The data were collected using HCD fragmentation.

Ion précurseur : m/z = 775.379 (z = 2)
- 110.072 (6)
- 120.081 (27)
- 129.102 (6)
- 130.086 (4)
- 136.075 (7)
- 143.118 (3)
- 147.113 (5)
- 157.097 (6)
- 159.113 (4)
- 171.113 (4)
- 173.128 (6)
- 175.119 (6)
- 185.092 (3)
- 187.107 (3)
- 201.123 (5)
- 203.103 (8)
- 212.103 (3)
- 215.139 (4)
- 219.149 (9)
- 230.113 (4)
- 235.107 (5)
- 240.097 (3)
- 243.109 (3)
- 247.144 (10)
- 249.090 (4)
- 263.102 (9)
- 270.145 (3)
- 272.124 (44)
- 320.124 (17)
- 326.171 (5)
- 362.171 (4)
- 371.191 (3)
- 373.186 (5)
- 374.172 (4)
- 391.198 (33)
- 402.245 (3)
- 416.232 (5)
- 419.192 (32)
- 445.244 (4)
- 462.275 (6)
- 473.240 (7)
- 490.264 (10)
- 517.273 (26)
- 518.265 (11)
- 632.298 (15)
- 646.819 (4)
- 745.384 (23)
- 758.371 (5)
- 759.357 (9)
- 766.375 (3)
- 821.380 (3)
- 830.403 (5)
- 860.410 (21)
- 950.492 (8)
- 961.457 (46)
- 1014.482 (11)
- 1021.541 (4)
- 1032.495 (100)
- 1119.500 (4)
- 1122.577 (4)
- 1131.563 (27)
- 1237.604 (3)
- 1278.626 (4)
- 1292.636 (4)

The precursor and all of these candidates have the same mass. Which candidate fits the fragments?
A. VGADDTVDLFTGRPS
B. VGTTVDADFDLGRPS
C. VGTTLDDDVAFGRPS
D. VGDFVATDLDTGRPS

D, i.e. VGDFVATDLDTGRPS.

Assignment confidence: firm, 99%
Marked peaks: imm(F) at 120.081, a_2 at 129.102, int. VA-CO at 143.118, b_2 at 157.097, int. VA at 171.113, y_2-H2O at 185.092, y_2 at 203.103, int. FV-CO at 219.149, int. DF-CO at 235.107, int. FV at 247.144, int. DF at 263.102, b_3 at 272.124, int. GDF at 320.124, int. DFV at 362.171, a_4 at 391.198, b_4 at 419.192, a_5 at 490.264, y_5 at 517.273, b_5 at 518.265, y_6 at 632.298, y_7 at 745.384, prec-H2O++ at 766.375, y_8 at 860.410, y_9 at 961.457, y_10-H2O at 1014.482, y_10 at 1032.495, y_11 at 1131.563, y_12 at 1278.626